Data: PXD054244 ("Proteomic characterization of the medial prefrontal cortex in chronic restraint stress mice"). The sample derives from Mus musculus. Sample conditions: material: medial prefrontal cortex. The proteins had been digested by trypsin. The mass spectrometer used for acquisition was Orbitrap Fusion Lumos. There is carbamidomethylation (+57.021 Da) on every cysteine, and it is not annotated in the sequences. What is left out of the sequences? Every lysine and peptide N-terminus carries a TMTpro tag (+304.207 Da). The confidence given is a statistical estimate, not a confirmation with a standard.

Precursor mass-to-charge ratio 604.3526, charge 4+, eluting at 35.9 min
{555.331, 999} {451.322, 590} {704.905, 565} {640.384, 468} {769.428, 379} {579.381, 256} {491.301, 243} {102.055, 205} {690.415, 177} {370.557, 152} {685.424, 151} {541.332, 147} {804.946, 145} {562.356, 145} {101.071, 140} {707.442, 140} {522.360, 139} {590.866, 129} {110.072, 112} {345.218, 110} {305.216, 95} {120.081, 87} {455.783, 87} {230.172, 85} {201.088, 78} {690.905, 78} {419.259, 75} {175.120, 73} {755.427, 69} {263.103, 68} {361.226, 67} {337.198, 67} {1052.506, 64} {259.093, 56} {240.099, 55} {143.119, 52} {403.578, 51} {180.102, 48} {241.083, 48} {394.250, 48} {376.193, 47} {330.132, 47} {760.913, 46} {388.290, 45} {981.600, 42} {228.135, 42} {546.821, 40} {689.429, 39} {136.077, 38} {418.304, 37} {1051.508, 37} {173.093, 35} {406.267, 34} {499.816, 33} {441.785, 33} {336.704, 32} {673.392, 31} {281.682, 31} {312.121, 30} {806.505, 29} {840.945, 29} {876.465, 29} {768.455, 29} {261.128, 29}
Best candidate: RLQHAAQVAEEAVQQK
Match confidence: near certain, 99%
Elemental formula: C92[13C]14H178N28[15N]4O31
Calculated mass: 2413.3687 Da
Precursor mass error: +5.2 ppm
Matched intensity: 72%
Cleavages seen: 11 of 15
Source protein: Coiled-coil domain-containing protein 177 (Ccdc177, Q3UHB8)
Precursor neutral mass: 2413.381 Da
Peak labels: 451.322 is y1 +K, 579.381 is y2 +Q, 707.442 is y3 +Q, 806.505 is y4 +V, 455.783 is b5²⁺, 981.600 is b6 +A, 491.301 is b6²⁺, 555.331 is b7²⁺ +Q, 370.557 is b7³⁺, 403.578 is b8³⁺ +V, 640.384 is b9²⁺ +A, 704.905 is b10²⁺ +E, 769.428 is b11²⁺ +E, 804.946 is b12²⁺ +A, 562.356 is y2-NH3, 281.682 is y2-NH3²⁺, 689.429 is y3-H2O, 690.415 is y3-NH3, 546.821 is b7-NH3²⁺, 760.913 is b11-NH3²⁺, 173.093 is internal AE-CO, 201.088 is internal AE, 228.135 is internal QV, 241.083 is internal EE-H2O, 259.093 is internal EE, 312.121 is internal AEE-H2O, 330.132 is internal AEE, 101.071 is imm(Q), 102.055 is imm(E), 110.072 is imm(H), 305.216 is whole tag